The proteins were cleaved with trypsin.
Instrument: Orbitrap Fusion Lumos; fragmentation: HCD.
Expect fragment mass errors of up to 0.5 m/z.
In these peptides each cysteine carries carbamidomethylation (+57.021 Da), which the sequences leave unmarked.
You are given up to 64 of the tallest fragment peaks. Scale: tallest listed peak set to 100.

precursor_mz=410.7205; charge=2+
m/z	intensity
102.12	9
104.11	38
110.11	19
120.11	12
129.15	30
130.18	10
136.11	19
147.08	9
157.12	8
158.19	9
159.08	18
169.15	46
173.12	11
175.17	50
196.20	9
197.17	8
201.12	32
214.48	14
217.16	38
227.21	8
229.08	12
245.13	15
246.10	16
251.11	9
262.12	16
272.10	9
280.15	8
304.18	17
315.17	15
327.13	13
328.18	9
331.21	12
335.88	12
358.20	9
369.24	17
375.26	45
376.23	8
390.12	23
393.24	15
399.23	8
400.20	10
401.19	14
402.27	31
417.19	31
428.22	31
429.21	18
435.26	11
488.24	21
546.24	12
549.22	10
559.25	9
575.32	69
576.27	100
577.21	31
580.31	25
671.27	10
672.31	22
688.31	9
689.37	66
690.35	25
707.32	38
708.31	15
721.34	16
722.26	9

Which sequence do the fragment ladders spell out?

Precursor m/z 410.7205, charge 2+, neutral mass 819.426 Da.

For the y series, read from the C-terminus and start from water plus a proton (19.018):
y1 175.17: +156.15 = R
y2 262.12: +86.95 = S
y3 375.26: +113.14 = L/I
y4 488.24: +112.98 = L/I
y5 575.32: +87.08 = S
y6 689.37: +114.05 = N
The whole peptide (MH+) lies 131.06 above the last y ion, matching M

b series from the N-terminal end, starting value H+ (1.007):
b2 246.10: +245.09 = possibly M + N
b? 559.25: +313.15 = an unread stretch
Spacing between the final b ion and MH+ minus water: 243.17 = possibly D + K/Q, or E + N, or G + W, or R + S

Peptide match MNSLLSR; calc. mass 819.427 Da. The ladders do not distinguish L from I.

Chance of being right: 99%
Ions assigned:
y1-18: 157.12
y1: 175.17
b2-17: 229.08
y2-17 or y4^2: 245.13
b2: 246.10
y2: 262.12
b3-18: 315.17
y3-17: 358.20
y3: 375.26
y3 iso1: 376.23
b4-18: 428.22
y4: 488.24
b5: 559.25
y5: 575.32
y6-17: 672.31
y6: 689.37
y6 iso1: 690.35